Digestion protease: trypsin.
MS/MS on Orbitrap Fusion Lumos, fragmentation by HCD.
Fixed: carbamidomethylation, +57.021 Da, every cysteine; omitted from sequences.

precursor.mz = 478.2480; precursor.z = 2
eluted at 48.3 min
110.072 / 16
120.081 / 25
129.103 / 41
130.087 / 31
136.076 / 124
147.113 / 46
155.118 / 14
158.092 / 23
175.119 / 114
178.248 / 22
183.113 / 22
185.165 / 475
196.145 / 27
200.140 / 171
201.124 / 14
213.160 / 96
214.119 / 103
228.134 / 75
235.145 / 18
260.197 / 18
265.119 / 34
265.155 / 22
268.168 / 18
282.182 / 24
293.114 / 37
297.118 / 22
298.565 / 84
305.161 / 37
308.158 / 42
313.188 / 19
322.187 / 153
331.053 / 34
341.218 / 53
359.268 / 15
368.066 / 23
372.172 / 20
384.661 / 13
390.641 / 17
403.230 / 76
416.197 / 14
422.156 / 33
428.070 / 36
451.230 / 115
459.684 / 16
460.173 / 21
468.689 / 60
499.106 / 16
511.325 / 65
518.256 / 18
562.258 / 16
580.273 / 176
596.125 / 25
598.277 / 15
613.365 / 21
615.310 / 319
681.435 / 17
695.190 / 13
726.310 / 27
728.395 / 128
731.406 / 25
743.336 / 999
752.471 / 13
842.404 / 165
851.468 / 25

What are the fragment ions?
743.336,y_5
185.165,a_2
580.273,y_4
842.404,y_6
322.187,y_2
136.076,Y immonium
451.230,y_3
175.119,y_1
213.160,b_2
305.161,y_2-NH3
293.114,int YE
265.119,int YE-CO
422.156,int YEE
726.310,y_5-NH3
120.081,F immonium
158.092,y_1-NH3
372.172,y_5++
562.258,y_4-H2O

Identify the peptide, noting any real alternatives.
LVYEEFR
Posterior probability: 99%

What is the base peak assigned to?
m/z 743.336, ion y_5, the last 5 residues (YEEFR), charge 1+.

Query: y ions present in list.
y1, y2, y3, y4, y5 and y6.

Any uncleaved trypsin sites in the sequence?
Zero.

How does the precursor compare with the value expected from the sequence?
Calculated m/z 478.2478 implies an error of +0.4 ppm.